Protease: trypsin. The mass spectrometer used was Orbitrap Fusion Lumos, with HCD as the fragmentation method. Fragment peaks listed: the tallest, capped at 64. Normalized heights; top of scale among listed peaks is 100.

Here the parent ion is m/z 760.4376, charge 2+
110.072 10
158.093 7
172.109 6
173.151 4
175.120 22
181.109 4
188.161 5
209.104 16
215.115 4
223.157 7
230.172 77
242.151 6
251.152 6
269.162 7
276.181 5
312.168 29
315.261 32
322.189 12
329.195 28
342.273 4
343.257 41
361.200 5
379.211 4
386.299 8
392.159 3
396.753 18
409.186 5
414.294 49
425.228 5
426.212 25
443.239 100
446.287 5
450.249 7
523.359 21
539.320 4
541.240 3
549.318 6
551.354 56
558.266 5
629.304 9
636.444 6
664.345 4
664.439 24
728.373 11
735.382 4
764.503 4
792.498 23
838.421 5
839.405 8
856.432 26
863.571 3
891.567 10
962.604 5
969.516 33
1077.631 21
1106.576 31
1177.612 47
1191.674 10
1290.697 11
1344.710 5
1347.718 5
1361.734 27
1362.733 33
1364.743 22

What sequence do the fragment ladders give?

Neutral precursor mass: 1518.861 Da, from m/z 760.4376 at charge 2+.

The y series goes from the C-terminus, and its starting value is water plus a proton (19.018):
y1 175.120: +156.102 = R
y3 329.195: +154.075 = a gap that may be G + P (this step gives no order)
y4 443.239: +114.044 = N
y5 558.266: +115.027 = D
y6 629.304: +71.038 = A
y7 728.373: +99.069 = V
y8 856.432: +128.059 = Q
y9 969.516: +113.084 = L/I
y10 1106.576: +137.060 = H
y11 1177.612: +71.036 = A
From the final y ion to the full peptide (MH+): 342.26 = L/I with the terminal +229.16

Series: b; read from: N-terminus; start: a proton (1.007):
b1 343.257: +342.250 = L/I with the terminal +229.16
b2 414.294: +71.037 = A
b3 551.354: +137.060 = H
b4 664.439: +113.085 = L/I
b5 792.498: +128.059 = Q
b6 891.567: +99.069 = V
b7 962.604: +71.037 = A
b8 1077.631: +115.027 = D
b9 1191.674: +114.043 = N
From the last b ion to the whole peptide (MH+, less water): 310.18 = an unread stretch

Together the steps give [TMT6plex]-LAHLQVADN<gap 154.075>R, with each open stretch written as its mass. I and L are not distinguished.

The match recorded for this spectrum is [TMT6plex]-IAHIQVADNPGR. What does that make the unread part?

154.075 = PG (calculated 154.074)
Its calculated mass is 1518.847 Da, and the precursor gives 1518.861.

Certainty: 99%
Fragment assignments: 110.072: imm H, 158.093: y1-NH3, 175.120: y1, 181.109: int(AH-CO), 209.104: int(AH), 215.115: y2-NH3, 223.157: int(HI-CO), 230.172: tag ion, 242.151: int(IQ), 251.152: int(HI), 312.168: y3-NH3, 315.261: a1, 322.189: int(AHI), 329.195: y3, 343.257: b1, 379.211: int(HIQ), 386.299: a2, 414.294: b2, 425.228: y4-H2O, 426.212: y4-NH3, 443.239: y4, 446.287: b6++, 450.249: int(AHIQ), 523.359: a3, 539.320: b8++, 541.240: y5-NH3, 551.354: b3, 558.266: y5, 629.304: y6, 636.444: a4, 664.439: b4, 728.373: y7, 764.503: a5, 792.498: b5, 838.421: y8-H2O, 839.405: y8-NH3, 856.432: y8, 863.571: a6, 891.567: b6, 962.604: b7, 969.516: y9, 1077.631: b8, 1106.576: y10, 1177.612: y11, 1191.674: b9